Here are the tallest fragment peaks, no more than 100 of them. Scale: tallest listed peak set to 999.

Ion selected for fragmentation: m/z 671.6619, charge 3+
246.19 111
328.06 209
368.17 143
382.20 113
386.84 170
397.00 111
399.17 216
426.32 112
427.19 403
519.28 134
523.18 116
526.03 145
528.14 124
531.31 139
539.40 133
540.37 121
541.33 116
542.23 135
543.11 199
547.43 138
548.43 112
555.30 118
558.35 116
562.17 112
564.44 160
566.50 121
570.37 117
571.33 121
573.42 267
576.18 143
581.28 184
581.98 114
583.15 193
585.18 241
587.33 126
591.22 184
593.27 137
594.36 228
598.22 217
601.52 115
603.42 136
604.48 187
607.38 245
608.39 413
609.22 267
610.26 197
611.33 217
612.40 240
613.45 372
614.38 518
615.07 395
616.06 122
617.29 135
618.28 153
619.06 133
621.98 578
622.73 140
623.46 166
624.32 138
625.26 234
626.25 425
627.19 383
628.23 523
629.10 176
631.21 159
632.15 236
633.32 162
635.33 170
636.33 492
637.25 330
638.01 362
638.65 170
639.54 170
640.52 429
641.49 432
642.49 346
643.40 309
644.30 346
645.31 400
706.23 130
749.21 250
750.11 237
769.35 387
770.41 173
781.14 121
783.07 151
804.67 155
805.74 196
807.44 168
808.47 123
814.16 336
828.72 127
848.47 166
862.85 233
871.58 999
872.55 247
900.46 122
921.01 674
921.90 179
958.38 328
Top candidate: TAVDESKPHLQTIC(cam)DNGK
Certainty: confident
Precursor mass error: +0.3 ppm
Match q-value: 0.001
Protein: Uncharacterized protein (TCDM_06838, V5BB58)
Location: 223-240
Species: Trypanosoma cruzi
Neutral mass: 2011.964 Da
Order taken from the database: E5-Q11, I13-D15, N16-K18
Peak annotations:
mz,ion
871.58,y15²⁺
921.01,y16²⁺
614.38,y16³⁺
638.01,y17³⁺
814.16,y14²⁺
807.44,y7
848.47,b15²⁺
593.27,y5 or y10²⁺
706.23,y6

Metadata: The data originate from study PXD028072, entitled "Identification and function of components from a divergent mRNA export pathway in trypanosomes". Sample organism: Trypanosoma cruzi Dm28c. Recorded for this sample: strain: Dm28c; genotype: wild type. The sample was digested using trypsin. Spectrometer: LTQ Orbitrap XL ETD. Expect fragment mass errors of up to 0.5 m/z.